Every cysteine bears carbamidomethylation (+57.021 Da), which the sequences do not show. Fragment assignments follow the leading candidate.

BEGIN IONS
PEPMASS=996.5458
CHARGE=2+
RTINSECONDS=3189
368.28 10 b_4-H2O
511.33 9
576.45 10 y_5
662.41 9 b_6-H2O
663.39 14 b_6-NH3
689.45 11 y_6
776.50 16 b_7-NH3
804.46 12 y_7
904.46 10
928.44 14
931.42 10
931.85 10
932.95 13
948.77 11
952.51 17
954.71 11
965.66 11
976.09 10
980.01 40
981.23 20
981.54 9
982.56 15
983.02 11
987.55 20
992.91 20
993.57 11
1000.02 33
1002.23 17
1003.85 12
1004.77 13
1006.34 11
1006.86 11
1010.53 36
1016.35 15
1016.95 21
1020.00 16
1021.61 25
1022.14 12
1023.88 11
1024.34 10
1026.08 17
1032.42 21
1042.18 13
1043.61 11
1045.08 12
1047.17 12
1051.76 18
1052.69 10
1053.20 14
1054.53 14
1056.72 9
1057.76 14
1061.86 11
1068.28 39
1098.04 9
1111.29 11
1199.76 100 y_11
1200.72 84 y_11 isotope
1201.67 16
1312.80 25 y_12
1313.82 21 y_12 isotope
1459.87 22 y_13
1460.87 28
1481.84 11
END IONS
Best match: GLNTFFLPNALDIQSITK (confidence 90%)
Mods: none | Chemical formula: C92H146N22O27 | Monoisotopic mass: 1991.0728 Da | Matched intensity: 29% | Cleavages seen: 6 of 17 | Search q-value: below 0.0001 | Protein match: Glycosyl transferase group 1 (Nmar_0116, A9A155) | Location: 143-160 | Precursor neutral mass: 1991.077 Da

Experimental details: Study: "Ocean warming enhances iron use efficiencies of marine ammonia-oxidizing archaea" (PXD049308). Taxon: Nitrosopumilus maritimus SCM1. Sample conditions: strain: SCM1; material: whole cells; medium: trace metal clean medium with 1 mM ammonia. The peptides come from proteins digested with trypsin. Measured on Orbitrap Fusion. Fragment tolerance: 0.5 m/z.